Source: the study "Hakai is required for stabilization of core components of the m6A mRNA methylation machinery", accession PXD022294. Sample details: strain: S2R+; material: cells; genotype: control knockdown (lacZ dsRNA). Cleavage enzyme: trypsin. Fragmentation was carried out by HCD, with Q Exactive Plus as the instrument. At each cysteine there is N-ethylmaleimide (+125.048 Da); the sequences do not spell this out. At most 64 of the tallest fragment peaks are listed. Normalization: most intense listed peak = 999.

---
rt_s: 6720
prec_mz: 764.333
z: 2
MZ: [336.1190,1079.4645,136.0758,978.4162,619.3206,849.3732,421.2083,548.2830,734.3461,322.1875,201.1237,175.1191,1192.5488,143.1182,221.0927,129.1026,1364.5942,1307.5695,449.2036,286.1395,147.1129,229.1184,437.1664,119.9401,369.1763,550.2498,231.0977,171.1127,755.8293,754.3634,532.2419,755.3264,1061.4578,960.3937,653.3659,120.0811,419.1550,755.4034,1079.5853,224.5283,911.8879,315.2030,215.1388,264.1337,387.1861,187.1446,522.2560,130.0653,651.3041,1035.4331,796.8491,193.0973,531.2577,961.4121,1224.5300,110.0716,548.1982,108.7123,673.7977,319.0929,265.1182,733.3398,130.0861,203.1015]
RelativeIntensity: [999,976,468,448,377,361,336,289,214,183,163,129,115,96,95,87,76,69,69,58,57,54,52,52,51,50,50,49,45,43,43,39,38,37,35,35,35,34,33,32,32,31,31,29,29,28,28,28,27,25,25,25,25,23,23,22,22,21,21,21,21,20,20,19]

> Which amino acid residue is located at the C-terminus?
Arginine (R)

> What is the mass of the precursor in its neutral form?
Applying (m/z − 1.00728) × 2 yields 1526.651 Da.

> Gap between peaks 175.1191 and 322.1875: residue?
For a gap of 147.0684, the match is phenylalanine (F), with residue mass 147.0684.

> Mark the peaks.
120.0811: F immonium
136.0758: Y immonium
175.1191: y1
187.1446: internal IT-CO
193.0973: a2
201.1237: internal DI-CO
203.1015: internal TQ[Deamidated]-CO
215.1388: internal IT
221.0927: b2
229.1184: internal DI
231.0977: internal TQ[Deamidated]
286.1395: internal GDI
322.1875: y2
336.1190: b3
387.1861: internal GDIT
421.2083: a4
449.2036: b4
522.2560: a5
531.2577: y4-NH3
532.2419: b5-H2O
548.2830: y4
550.2498: b5
619.3206: y5
673.7977: y12-H2O^2+
734.3461: y6
755.3264: prec-H2O^2+
755.8293: prec-H2O^2+ isotope
849.3732: y7
978.4162: y8
1061.4578: y9-H2O
1079.4645: y9
1192.5488: y10
1307.5695: y11
1364.5942: y12

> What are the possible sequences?
YGDITQ[Deamidated]DDAPEFR (firm)

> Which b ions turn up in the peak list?
b2, b3, b4 and b5.

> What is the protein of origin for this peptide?
Staphylococcal nuclease domain-containing protein 1 (Tudor-SN, Q9W0S7), residues 914 to 926.

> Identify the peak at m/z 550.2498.
Ion: b5. m/z: 550.2498. Corresponds to the first 5 residues (YGDIT), charge 1+.